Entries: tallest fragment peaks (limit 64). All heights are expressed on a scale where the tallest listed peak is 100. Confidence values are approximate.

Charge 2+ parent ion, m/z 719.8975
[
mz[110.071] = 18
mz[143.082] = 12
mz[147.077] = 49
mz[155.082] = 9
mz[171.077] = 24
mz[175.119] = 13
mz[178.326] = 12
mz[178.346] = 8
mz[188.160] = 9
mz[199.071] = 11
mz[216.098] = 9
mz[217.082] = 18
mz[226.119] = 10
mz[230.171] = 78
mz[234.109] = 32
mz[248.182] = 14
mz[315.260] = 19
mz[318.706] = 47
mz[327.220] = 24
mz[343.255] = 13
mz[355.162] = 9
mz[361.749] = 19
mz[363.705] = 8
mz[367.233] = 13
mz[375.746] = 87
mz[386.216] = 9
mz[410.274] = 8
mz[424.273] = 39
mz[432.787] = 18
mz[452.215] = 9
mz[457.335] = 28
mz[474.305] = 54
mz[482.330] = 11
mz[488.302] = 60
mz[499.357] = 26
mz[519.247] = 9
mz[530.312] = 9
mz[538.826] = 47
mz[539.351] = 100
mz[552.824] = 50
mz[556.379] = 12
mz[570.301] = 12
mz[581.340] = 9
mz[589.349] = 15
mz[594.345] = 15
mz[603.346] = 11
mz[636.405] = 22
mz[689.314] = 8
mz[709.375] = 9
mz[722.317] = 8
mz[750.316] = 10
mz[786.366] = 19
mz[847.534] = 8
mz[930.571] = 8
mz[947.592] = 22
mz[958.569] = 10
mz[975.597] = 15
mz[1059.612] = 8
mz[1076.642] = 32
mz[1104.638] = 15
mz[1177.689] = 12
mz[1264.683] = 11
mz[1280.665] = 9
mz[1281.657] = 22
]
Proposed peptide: [TMT6plex]-LRGPPPQETSQ
Certainty: 0.99
Chemical formula: C59[13C]4H104N17[15N]O20
Monoisotopic mass: 1437.7779 Da
Intensity explained: 59%
Backbone bonds with an ion: 10 of 10
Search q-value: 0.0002
Protein: Isoform 3 of Myosin-11 (MYH11, P35749-3)
Location: 1935-1945
Order not fixed by the main ion series: none
Assigned peaks: 147.08: y1+ | 155.08: GP internal | 216.10: y2-H2O+ | 217.08: y2-NH3+ | 226.12: PQ internal | 230.17: intact tag | 234.11: y2+ | 315.26: a1+ | 343.26: b1+ | 355.16: PQE internal | 367.23: b5-NH3++ | 375.75: b5++ | 424.27: b6++ | 452.22: PPQE internal | 482.33: b2-NH3+ | 488.30: b7++ | 499.36: b2+ | 539.35: b3-NH3+ | 552.82: b8++ | 556.38: b3+ | 594.35: b9-H2O++ | 603.35: b9++ | 636.41: b4-NH3+ | 689.31: y6+ | 786.37: y7+ | 847.53: b6+ | 958.57: b7-NH3+ | 975.60: b7+ | 1076.64: a8+ | 1104.64: b8+

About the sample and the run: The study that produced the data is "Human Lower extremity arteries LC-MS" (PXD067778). Organism(s): Homo sapiens. Experimental condition: material: lower extremity artery. Proteolytic enzyme: trypsin. MS2 spectra: HCD, acquired on TripleTOF 5600.